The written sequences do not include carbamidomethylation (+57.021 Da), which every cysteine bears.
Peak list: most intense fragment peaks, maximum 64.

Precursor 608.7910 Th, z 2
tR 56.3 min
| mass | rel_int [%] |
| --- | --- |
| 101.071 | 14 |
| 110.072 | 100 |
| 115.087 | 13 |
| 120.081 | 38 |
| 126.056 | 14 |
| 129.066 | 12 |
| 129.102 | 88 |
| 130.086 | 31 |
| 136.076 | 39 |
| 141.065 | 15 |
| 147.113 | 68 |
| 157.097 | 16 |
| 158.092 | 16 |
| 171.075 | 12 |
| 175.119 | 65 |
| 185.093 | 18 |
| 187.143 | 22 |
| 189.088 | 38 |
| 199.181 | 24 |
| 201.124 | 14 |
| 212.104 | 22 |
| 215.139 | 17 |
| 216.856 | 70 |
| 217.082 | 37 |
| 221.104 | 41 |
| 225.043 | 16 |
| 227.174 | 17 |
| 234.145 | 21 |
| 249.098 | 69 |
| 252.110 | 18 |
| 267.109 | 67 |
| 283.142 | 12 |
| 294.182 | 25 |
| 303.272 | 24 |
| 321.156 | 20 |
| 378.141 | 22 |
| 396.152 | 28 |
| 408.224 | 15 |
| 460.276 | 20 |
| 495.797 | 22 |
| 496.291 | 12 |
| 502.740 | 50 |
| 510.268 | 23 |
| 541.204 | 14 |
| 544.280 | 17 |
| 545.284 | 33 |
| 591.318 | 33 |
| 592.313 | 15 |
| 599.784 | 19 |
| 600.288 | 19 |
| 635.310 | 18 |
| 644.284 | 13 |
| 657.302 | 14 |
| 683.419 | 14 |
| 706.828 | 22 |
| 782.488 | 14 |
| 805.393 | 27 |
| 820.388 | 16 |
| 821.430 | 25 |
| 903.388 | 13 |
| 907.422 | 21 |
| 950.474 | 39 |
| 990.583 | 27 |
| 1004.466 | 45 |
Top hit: EHEYIHNFK
Match confidence: 99%
PTMs: none
Chemical formula: C56H77N15O16
Precursor error: +0.1 ppm
Share of listed intensity explained: 41%
Precursor neutral mass: 1215.567 Da
Residues the ladder does not order: E1-H2, Y4-I5
Interpreted peaks: {"147.113": "y1+", "294.182": "y2+", "408.224": "y3+", "545.284": "y4+", "821.430": "y6+", "950.474": "y7+", "267.109": "b2+", "396.152": "b3+", "129.102": "y1-H2O+", "130.086": "y1-NH3+", "249.098": "b2-H2O+", "378.141": "b3-H2O+", "541.204": "b4-H2O+", "599.784": "precursor-H2O++", "110.072": "Imm-H", "120.081": "Imm-F", "136.076": "Imm-Y", "600.288": "precursor-H2O++ 13C"}

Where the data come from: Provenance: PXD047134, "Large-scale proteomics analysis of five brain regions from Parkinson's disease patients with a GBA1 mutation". organism=Homo sapiens. The sample: material: brain tissue; clinical group: control. Digestion protease: trypsin. The measurements used Q Exactive HF as the mass spectrometer and HCD for fragmentation.